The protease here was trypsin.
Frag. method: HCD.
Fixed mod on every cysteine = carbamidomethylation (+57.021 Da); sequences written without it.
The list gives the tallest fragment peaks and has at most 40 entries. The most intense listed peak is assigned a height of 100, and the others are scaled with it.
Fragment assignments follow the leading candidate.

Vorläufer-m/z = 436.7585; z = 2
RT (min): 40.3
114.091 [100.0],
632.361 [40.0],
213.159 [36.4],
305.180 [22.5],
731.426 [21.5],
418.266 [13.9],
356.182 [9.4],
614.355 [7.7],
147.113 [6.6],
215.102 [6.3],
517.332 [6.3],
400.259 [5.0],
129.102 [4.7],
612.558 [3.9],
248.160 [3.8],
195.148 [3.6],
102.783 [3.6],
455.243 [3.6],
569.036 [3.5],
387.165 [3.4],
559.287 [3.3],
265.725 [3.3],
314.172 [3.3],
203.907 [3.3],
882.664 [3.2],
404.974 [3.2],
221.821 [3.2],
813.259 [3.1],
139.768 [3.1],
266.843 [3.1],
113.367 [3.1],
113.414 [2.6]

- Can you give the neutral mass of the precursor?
  It comes to 871.502 Da, via (m/z − 1.00728) × 2.

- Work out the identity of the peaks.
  {"147.113": "y1 +K", "248.160": "y2 +T", "305.180": "y3 +G", "418.266": "y4 +I", "517.332": "y5 +V", "632.361": "y6 +D", "731.426": "y7 +V", "356.182": "b3 +(+42.01)-VVD", "455.243": "b4 +V", "129.102": "y1-18", "400.259": "y4-18", "614.355": "y6-18", "114.091": "a1", "213.159": "a2", "215.102": "int(VD)", "314.172": "int(VDV)"}

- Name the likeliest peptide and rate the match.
  (+42.01)-VVDVIGTK
Match confidence: 99%

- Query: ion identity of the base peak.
  The ion a1 gives the peak at m/z 114.091; it corresponds to the first residue (V), charge 1+, minus CO.

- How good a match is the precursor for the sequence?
  From the calculated m/z, 436.7580, an error of +1.1 ppm follows.